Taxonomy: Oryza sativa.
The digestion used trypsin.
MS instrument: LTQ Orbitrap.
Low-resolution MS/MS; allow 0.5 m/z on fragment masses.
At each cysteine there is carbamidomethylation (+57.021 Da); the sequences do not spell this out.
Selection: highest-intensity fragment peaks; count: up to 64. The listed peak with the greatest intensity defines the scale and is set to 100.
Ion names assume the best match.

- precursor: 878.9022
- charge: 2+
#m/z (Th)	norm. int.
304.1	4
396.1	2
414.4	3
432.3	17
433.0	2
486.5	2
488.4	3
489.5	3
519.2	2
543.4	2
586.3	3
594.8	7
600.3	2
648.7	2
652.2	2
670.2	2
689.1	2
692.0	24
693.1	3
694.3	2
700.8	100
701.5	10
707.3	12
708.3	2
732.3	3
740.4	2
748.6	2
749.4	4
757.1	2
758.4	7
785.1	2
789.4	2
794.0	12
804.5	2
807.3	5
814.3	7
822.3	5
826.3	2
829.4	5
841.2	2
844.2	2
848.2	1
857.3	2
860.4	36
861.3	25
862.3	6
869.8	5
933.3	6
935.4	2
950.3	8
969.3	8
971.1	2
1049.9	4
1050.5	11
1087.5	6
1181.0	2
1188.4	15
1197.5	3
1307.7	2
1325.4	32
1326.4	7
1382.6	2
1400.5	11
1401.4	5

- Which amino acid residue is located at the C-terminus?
  Lysine, i.e. K.

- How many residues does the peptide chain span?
  16 residues in total.

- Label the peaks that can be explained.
  432.3 y4
707.3 y6 +FQ
822.3 y7 +D
950.3 y8 +Q
1087.5 y9 +H
1188.4 y10 +T
594.8 y10^2
1400.5 y12 +PD
700.8 y12^2
758.4 y13^2 +D
794.0 y14^2 +A
829.4 y15^2 +A
807.3 b8
1050.5 b10 +QD
1197.5 b11 +F
1325.4 b12 +Q
933.3 y8-NH3
692.0 y12-H2O^2
869.8 precursor-H2O^2
708.3 y6 M+1
1326.4 b12 M+1
1401.4 y12 M+1

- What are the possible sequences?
  VAADPDTHQDFQPTSK [almost certain, 99%]

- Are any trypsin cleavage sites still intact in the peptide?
  None.

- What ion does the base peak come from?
  The m/z 700.8 peak is y12^2, meaning the last 12 residues (PDTHQDFQPTSK), charge 2+.